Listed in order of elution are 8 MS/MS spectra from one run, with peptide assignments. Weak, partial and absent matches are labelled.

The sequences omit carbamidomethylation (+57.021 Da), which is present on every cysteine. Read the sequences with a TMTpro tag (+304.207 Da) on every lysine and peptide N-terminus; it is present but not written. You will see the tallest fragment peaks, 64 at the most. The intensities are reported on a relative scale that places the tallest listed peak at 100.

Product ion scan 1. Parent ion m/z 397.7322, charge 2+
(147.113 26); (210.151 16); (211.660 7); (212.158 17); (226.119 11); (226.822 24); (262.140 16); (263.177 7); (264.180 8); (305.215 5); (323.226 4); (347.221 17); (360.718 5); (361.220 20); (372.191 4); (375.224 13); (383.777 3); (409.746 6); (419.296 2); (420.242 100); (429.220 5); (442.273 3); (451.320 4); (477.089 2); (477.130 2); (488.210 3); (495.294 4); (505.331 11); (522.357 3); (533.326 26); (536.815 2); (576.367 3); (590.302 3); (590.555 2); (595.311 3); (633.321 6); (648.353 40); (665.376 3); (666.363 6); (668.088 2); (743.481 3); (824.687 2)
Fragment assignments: nothing assigned
ID: none found

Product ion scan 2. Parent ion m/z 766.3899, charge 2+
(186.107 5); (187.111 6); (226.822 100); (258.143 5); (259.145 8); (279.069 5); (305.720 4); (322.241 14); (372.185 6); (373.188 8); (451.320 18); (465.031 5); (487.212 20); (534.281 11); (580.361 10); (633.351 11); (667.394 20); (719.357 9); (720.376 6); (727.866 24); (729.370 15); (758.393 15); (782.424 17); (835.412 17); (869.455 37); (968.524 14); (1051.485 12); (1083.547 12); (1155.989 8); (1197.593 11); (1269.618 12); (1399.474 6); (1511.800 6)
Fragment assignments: nothing assigned
ID: unknown

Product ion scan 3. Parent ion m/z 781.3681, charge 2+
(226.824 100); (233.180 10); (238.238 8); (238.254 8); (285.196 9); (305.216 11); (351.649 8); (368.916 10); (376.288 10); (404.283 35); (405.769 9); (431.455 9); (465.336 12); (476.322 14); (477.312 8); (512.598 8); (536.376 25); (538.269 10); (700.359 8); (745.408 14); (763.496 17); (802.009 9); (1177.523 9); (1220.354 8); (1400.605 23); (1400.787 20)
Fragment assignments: nothing assigned
ID: not identified

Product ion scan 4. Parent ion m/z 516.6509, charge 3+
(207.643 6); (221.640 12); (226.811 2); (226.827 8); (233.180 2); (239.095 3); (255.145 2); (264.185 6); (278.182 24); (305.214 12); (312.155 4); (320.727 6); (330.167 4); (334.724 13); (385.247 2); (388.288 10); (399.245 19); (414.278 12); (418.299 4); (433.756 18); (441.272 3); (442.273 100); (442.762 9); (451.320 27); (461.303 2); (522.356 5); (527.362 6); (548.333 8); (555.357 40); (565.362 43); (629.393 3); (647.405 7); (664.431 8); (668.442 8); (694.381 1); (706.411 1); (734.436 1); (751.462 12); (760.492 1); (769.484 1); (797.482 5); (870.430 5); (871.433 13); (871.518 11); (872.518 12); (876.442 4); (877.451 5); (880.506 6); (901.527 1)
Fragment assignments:
  221.64 b1(2+)
  278.18 b2(2+)
  305.21 whole tag
  312.16 int(LES-H2O)
  330.17 int(LES)
  334.72 b3(2+)
  399.25 b4(2+)
  414.28 a1
  433.76 b5-H2O(2+)
  442.27 b1
  442.76 b5(2+)
  451.32 y1
  527.36 a2
  548.33 y2-NH3
  555.36 b2
  565.36 y2
  647.41 y3-NH3
  664.43 y3
  668.44 b3
  734.44 y4-NH3
  751.46 y4
  769.48 a4
  797.48 b4
  880.51 y5
ID: HILESVNK
Match confidence: 0.99
Explained intensity: 77%

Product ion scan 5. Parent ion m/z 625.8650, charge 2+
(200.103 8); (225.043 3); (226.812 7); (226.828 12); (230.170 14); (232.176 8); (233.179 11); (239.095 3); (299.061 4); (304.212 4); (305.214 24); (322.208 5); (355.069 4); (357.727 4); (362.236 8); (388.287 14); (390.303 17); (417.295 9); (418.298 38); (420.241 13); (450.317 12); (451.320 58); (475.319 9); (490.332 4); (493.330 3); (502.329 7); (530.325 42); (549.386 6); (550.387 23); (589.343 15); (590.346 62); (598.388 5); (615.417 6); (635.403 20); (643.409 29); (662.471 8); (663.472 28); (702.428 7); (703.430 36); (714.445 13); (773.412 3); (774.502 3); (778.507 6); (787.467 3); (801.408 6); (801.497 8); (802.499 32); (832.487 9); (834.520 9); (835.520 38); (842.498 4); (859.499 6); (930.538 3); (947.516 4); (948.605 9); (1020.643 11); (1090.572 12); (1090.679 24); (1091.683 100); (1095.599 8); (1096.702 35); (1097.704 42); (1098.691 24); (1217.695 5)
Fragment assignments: nothing assigned
ID: no confident match

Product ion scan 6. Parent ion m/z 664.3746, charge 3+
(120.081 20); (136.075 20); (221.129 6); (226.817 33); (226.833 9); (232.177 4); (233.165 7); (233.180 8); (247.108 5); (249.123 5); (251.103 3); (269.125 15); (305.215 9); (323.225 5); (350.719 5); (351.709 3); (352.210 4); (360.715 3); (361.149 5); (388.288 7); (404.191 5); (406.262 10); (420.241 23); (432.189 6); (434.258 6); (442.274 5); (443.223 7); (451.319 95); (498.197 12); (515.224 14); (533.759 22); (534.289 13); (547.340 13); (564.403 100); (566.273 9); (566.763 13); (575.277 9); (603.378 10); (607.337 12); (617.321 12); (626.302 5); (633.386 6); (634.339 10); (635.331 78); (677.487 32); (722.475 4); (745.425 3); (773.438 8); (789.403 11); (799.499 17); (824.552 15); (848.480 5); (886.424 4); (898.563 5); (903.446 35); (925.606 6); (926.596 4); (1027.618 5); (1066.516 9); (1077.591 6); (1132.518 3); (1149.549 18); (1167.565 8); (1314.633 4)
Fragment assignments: nothing assigned
ID: no peptide assigned

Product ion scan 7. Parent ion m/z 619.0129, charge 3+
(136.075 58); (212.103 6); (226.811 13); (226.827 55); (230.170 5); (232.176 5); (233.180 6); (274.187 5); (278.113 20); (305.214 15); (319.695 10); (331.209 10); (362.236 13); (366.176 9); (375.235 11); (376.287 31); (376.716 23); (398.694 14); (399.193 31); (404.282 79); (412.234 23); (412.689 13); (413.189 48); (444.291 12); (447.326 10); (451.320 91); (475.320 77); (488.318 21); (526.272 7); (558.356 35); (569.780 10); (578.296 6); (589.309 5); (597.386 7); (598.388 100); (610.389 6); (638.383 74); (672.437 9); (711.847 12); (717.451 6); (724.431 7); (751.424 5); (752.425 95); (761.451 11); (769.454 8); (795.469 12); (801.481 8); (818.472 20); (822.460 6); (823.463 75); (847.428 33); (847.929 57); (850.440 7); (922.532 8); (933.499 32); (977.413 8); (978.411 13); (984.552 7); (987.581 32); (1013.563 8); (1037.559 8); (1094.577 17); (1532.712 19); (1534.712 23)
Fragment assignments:
  136.08 imm(Y)
  278.11 int(YN)
  305.21 whole tag
  362.24 b1
  447.33 a2
  451.32 y1
  475.32 b2
  598.39 y2
  610.39 a3
  638.38 b3
  724.43 a4
  752.43 b4
  761.45 y3
  795.47 a5
  818.47 y4
  823.46 b5
  922.53 b6
  933.50 y5
  1037.56 b7
  1094.58 b8
ID: GIYNAVDGYFK
Match confidence: 0.99
Explained intensity: 50%

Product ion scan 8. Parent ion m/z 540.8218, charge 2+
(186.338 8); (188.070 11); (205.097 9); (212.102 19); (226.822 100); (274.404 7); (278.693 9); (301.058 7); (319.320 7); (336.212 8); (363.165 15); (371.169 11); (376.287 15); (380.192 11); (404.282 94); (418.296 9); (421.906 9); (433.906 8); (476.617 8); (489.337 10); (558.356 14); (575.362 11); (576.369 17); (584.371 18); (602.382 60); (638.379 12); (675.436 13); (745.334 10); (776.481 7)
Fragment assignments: nothing assigned
ID: unassigned

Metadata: Sample organism: Bdellovibrio bacteriovorus HD100. Experimental condition: strain: HD100 and K-12 MG1655; material: cell pellet; genotype: wild type; medium: Ca/HEPES buffer. The sample was digested using trypsin. The mass spectrometer used for acquisition was Orbitrap Fusion Lumos.